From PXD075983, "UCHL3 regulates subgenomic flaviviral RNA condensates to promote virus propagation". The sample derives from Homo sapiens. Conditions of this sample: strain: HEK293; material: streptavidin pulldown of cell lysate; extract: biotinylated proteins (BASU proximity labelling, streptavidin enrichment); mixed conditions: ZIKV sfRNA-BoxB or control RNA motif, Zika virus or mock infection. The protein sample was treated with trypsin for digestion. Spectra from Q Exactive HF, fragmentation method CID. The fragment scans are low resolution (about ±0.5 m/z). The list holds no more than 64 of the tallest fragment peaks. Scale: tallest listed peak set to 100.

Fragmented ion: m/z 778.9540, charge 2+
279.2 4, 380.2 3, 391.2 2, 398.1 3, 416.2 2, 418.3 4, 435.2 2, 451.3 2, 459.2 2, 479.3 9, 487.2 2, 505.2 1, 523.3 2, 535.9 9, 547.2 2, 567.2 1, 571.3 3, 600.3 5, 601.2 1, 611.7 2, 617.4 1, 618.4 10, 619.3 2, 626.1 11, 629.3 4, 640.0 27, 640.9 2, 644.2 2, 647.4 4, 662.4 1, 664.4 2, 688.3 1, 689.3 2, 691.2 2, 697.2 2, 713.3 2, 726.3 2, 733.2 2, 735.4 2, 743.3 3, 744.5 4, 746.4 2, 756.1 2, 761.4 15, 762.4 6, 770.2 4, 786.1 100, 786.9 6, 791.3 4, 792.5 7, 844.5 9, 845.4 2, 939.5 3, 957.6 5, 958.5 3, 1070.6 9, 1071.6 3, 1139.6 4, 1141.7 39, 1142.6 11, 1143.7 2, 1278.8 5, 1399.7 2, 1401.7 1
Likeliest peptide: [TMTpro]-ISIPELLAHPY
Match confidence: very strong
PTMs: a TMTpro tag on the N-terminus
Precursor error: -0.0 ppm
Bond coverage: 7 of 10
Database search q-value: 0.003
Source protein: Dual specificity protein kinase TTK (TTK, P33981)
Protein positions: 780-790
Taxon: Homo sapiens
Termini: one end was not made by the enzyme
Order not shown by the fragments: S2-I3, P4-E5, P10-Y11
Marked peaks: 279.2 = y2, 398.1 = y3-H2O, 416.2 = y3, 418.3 = b1, 618.4 = b3, 619.3 = b3 iso1, 640.0 = b9++, 713.3 = y6, 844.5 = b5, 845.4 = b5 iso1, 957.6 = b6, 958.5 = b6 iso1, 1070.6 = b7, 1071.6 = b7 iso1, 1139.6 = y10, 1141.7 = b8, 1142.6 = b8 iso1, 1278.8 = b9